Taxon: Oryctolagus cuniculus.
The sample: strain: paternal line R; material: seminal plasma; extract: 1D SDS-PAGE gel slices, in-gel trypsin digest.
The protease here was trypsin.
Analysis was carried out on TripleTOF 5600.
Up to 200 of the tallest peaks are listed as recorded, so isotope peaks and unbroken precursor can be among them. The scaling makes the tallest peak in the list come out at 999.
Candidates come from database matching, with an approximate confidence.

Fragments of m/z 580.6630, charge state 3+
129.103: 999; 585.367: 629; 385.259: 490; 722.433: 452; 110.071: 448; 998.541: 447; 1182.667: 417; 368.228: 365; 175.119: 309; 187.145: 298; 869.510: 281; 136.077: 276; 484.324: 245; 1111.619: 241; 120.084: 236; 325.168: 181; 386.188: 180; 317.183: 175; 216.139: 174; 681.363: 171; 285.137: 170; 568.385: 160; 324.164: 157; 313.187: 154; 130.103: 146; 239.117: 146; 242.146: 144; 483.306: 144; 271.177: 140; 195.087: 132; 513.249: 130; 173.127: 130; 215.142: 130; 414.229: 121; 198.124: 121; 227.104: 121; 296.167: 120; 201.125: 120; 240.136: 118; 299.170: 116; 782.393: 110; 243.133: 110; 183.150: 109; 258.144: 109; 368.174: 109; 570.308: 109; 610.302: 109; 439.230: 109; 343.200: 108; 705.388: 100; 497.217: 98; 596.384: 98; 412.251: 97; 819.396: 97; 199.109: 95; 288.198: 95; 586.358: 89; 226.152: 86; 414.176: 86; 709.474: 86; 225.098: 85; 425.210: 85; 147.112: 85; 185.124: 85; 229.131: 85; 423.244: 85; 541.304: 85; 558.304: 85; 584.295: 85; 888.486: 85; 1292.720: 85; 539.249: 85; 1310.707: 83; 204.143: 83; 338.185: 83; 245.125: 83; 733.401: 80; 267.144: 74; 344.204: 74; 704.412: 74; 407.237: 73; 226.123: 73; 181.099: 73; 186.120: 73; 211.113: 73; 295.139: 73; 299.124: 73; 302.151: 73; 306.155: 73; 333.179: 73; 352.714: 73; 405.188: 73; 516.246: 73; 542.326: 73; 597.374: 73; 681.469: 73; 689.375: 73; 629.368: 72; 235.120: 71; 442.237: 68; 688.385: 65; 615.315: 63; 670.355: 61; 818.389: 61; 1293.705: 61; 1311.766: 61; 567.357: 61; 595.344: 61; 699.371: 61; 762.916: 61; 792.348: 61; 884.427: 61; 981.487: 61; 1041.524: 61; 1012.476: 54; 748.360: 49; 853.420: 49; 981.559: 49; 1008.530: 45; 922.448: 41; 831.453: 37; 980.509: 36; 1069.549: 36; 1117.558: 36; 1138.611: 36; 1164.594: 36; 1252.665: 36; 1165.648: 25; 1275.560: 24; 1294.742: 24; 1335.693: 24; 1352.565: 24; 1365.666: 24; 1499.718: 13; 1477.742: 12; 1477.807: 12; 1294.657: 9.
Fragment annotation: y1 at 175.119, y2 at 288.198, y3 at 385.259, y4 at 484.324, y5 at 585.367, y6 at 722.433, y7 at 869.510, y8 at 998.541, y9 at 1111.619, y10 at 1182.667, y11 at 1310.707, b3 at 317.183, b6 at 629.368, y2-NH3 at 271.177, y3-NH3 at 368.228, y5-H2O at 567.357, y6-H2O at 704.412, y6-H2O^2 at 352.714, y10-NH3 at 1165.648, y11-H2O at 1292.720, y11-NH3 at 1293.705, b2-H2O at 198.124, b2-NH3 at 199.109, b3-H2O at 299.170, b4-H2O at 412.251, b5-NH3 at 541.304, b10-NH3 at 1138.611, internal LQA at 313.187, internal HTV at 338.185, internal TLQ at 343.200, internal EFH at 414.176, imm. H at 110.071, imm. F at 120.084
Peptide candidates:
1. SKTLQALEFHTVPLR (99%)
Mods: none | Mass error: -3.3 ppm | Intensity explained: 39% | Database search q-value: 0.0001 | Source protein: Galectin-3-binding protein (LGALS3BP, G1TFU9) | Organism: Oryctolagus cuniculus | Observed mass: 1738.967 Da